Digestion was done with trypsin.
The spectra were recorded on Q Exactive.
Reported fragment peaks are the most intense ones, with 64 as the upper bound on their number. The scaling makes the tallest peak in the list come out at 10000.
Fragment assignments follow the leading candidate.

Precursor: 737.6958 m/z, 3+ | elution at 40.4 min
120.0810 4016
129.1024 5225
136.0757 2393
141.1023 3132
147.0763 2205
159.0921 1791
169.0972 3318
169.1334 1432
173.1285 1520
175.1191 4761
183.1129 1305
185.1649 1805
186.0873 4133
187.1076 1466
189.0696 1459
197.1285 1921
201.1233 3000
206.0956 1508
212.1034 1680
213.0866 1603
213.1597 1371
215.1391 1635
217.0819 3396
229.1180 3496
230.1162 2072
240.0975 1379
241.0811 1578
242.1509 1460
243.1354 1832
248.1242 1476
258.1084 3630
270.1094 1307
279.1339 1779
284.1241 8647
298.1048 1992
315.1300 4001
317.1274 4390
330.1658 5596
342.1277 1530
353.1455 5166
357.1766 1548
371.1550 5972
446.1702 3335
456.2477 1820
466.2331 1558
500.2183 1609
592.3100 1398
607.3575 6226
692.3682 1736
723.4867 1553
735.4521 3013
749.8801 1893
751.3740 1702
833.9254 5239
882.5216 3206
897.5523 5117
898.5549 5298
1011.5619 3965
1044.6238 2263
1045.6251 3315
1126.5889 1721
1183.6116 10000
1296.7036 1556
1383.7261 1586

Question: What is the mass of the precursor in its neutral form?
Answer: By the relation M = (m/z − 1.00728) × 3, M is 2210.066 Da.

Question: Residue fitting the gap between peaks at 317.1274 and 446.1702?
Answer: The spacing of 129.0428 matches glutamate (E), whose residue mass is 129.0426.

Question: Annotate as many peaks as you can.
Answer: y1 +R (175.1191) | y5 (607.3575) | y6 +K (735.4521) | y7 +F (882.5216) | y8 +E (1011.5619) | y9 +D (1126.5889) | y10 +G (1183.6116) | y10++ (592.3100) | y11 +I (1296.7036) | y12 +S (1383.7261) | y12++ (692.3682) | y13++ +D (749.8801) | y15++ +PA (833.9254) | b2 +MG (189.0696) | b3 +Q (317.1274) | b4 +E (446.1702) | internal PAD (284.1241) | internal GQE (315.1300) | internal QEV (357.1766) | internal PADS (371.1550) | F immonium (120.0810) | Y immonium (136.0757)

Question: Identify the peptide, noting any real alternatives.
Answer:
#1 MGQEVPADSIGDEFKGYIVR | 0.99

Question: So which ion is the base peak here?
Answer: The signal at m/z 1183.6116 corresponds to y10, namely the last 10 residues (GDEFKGYIVR), charge 1+.